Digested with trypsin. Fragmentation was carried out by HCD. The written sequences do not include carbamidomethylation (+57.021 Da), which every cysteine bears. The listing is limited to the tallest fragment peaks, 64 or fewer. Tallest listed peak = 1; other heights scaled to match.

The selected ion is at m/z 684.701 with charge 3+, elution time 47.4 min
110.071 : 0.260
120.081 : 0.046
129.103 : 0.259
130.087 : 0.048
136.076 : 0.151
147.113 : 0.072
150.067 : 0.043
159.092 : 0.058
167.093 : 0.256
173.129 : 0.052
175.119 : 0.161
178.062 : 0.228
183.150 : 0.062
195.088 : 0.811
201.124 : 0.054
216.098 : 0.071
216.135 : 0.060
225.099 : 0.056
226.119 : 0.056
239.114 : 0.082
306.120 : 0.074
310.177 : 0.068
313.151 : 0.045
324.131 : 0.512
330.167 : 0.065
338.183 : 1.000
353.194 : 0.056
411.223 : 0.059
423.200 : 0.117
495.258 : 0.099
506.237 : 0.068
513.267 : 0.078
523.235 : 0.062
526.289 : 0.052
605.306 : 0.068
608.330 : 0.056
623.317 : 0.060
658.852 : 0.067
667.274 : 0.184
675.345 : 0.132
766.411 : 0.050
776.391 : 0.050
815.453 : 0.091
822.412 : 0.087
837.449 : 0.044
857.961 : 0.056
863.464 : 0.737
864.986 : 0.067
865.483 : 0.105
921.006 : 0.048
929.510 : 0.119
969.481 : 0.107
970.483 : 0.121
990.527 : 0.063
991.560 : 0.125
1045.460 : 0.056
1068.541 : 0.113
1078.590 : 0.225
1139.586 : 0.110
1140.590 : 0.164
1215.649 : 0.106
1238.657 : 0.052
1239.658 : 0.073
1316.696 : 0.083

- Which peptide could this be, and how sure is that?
  GHEVTVLTHSKPSLIDYR
Probability: 0.99

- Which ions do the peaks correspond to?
  110.071: Imm-H; 136.076: Imm-Y; 167.093: a2; 173.129: int(VT-CO); 175.119: y1; 195.088: b2; 201.124: int(VT); 216.135: int(SK); 225.099: int(HS); 239.114: int(TH); 306.120: b3-H2O; 324.131: b3; 330.167: int(EVT); 338.183: y2; 353.194: int(HSK); 423.200: b4; 506.237: b5-H2O; 526.289: int(PSLID); 605.306: b6-H2O; 608.330: y10^2+; 623.317: b6; 658.852: y11^2+; 766.411: y6; 815.453: y14^2+; 837.449: b8; 857.961: b16^2+; 863.464: y7; 864.986: y15^2+; 865.483: y15^2+ M+1; 929.510: y16^2+; 991.560: y8; 1078.590: y9; 1215.649: y10; 1316.696: y11

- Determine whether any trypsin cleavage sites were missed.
  No, none.